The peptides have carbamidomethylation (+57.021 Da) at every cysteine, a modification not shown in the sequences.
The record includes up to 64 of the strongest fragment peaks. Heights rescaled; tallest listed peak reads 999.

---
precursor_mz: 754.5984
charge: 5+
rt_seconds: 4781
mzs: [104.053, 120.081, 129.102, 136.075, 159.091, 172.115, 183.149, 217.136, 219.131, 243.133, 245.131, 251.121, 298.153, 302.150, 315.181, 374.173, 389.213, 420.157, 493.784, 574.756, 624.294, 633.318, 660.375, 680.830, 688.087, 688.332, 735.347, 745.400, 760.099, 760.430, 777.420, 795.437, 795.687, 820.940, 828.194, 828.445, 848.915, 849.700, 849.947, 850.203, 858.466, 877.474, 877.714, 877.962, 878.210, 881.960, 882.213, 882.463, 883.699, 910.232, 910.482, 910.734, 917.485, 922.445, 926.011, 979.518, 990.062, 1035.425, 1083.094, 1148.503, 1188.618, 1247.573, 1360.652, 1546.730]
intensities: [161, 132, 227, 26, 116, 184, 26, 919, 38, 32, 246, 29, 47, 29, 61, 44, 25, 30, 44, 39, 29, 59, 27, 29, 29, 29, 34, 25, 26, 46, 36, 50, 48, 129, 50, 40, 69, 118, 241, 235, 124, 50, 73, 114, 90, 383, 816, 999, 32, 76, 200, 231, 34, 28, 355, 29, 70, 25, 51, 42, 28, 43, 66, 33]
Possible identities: {"MIESMSRPSMELVLWKPLPELLSDKPKPSSNTK": "85%"}
PTMs: none; Calculated mass: 3767.9664 Da; Share of listed intensity explained: 34%; Backbone bonds with an ion: 11 of 32; Taxon: Homo sapiens
Assigned peaks: 104.053 [immonium M], 129.102 [y1-H2O], 159.091 [immonium W], 217.136 [a2], 245.131 [b2], 374.173 [b3], 493.784 [y9 2+], 633.318 [y6], 660.375 [y18 3+], 760.099 [y20 3+], 760.430 [y20 3+ M+1], 820.940 [y15 2+], 858.466 [y8], 926.011 [y17 2+], 990.062 [y18 2+], 1083.094 [y19 2+], 1188.618 [y11]

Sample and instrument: The sample was prepared from Homo sapiens. Peptides were generated by digestion with trypsin. Fragmentation | HCD.